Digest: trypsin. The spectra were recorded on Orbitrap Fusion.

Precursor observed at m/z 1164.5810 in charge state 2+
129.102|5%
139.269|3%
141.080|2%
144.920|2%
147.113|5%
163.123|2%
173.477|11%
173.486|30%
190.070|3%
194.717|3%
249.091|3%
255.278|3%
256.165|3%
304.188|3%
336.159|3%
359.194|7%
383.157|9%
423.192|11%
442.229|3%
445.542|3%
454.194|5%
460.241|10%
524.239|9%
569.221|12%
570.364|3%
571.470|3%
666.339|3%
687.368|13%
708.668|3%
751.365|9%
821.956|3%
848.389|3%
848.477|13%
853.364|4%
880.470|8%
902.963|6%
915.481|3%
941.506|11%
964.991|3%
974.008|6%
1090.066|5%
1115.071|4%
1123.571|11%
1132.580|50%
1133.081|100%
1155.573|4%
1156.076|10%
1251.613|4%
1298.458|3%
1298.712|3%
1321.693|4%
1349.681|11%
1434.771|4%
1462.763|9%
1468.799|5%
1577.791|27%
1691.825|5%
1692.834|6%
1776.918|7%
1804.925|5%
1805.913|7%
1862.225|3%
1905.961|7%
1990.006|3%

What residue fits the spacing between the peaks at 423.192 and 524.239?
A residue mass of 101.048, that of threonine (T), matches the observed gap of 101.047.

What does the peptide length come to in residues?
21 amino acid residues.

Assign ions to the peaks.
precursor-CH4SO(2+) iso1 = 1133.081, precursor-CH4SO(2+) = 1132.580, b15 = 1577.791, y15-CH4SO(2+) = 848.477, y6-CH4SO = 687.368, b6 = 569.221, b13 = 1349.681, y3 = 423.192, y4-CH4SO = 460.241, precursor-NH3(2+) = 1156.076, y4 = 524.239, y6 = 751.365, b14 = 1462.763, b4 = 383.157, y15(2+) = 880.470, b17 iso1 = 1805.913, b18 = 1905.961, a17 = 1776.918, y3-CH4SO = 359.194, b16 iso1 = 1692.834, b17(2+) = 902.963, y1 = 147.113, b17 = 1804.925, b5 = 454.194, b16 = 1691.825, y1-H2O = 129.102, a13 = 1321.693, b9 = 853.364, precursor-H2O(2+) = 1155.573, a14 = 1434.771, y8-CH4SO = 915.481, b13-H2O(2+) = 666.339, int(VLDN) = 442.229, y11-CH4SO = 1298.712, y17-NH3(2+) = 964.991, y7-H2O = 848.389

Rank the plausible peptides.
(-17.03)-QGVDADINGLRQVLDNLTM(+15.99)EK (99%)

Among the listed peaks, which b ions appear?
b4, b5, b6, b9, b13, b14, b15, b16, b17 and b18.

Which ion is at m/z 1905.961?
m/z 1905.961 corresponds to b18, i.e. the first 18 residues (QGVDADINGLRQVLDNLT), charge 1+.

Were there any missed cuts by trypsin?
Missed cleavages: 1; C-terminal to R11.

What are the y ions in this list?
y1, y3, y4, y6 and y15.